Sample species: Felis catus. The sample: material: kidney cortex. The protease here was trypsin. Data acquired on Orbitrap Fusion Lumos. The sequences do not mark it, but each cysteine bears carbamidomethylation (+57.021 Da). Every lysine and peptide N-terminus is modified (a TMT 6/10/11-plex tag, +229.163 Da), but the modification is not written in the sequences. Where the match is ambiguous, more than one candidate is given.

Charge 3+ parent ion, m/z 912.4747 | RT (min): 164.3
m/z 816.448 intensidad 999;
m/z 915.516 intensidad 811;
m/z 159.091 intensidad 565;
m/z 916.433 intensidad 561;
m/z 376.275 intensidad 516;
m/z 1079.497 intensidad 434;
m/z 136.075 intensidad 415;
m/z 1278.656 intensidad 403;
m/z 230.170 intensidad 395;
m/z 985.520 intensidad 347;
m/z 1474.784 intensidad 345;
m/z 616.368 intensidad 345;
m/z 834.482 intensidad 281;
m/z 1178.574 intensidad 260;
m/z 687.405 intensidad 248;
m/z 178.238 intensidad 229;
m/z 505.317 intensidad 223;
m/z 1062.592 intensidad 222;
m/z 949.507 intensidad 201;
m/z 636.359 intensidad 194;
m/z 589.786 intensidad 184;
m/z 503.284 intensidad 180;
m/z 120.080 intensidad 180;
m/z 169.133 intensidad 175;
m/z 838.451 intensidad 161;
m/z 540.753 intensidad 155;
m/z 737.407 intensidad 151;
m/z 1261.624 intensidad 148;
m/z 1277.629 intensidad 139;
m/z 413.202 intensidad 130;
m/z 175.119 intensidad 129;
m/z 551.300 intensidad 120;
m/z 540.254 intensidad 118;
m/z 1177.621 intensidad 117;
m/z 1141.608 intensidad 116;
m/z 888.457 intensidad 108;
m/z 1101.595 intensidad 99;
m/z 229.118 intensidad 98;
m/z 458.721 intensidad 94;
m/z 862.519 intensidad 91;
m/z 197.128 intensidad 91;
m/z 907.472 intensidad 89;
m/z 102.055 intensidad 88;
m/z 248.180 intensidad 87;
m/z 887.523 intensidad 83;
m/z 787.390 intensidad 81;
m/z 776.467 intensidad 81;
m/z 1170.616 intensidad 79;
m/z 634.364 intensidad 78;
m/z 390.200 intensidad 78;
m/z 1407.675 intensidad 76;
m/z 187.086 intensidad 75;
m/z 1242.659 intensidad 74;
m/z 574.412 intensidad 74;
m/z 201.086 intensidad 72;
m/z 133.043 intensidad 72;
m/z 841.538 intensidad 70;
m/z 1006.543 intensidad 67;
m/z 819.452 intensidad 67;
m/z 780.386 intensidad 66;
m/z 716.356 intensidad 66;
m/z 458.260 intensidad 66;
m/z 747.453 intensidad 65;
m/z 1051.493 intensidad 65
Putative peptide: CLIAEVWCPVTDLDSIQFALR (confidence 99%)
PTMs: only the fixed ones; Elemental formula: C120[13C]4H196N29[15N]O35S2; Calculated monoisotopic mass: 2734.4025 Da; Error: -0.1 ppm; Cleavages seen: 16 of 20; From protein: V-type proton ATPase subunit a (ATP6V0A1, A0ABI7X4V1); Location: 318-338; Organism: Felis catus; Order taken from the database: P9-V10, Q17-L20
Marked peaks:
ion	m/z
immonium E	102.055
immonium F	120.080
immonium C(cam)	133.043
immonium W	159.091
int(PV-CO)	169.133
y1	175.119
int(PV)	197.128
int(AE)	201.086
int(EV)	229.118
tag ion	230.170
b1	390.200
int(PVTD)	413.202
b2	503.284
b3	616.368
y5	634.364
b4	687.405
y6	747.453
b5	816.448
y7	834.482
a6	887.523
b6	915.516
y8	949.507
y9	1062.592
b7	1101.595
y10	1177.621
b8	1261.624
y11	1278.656
y13	1474.784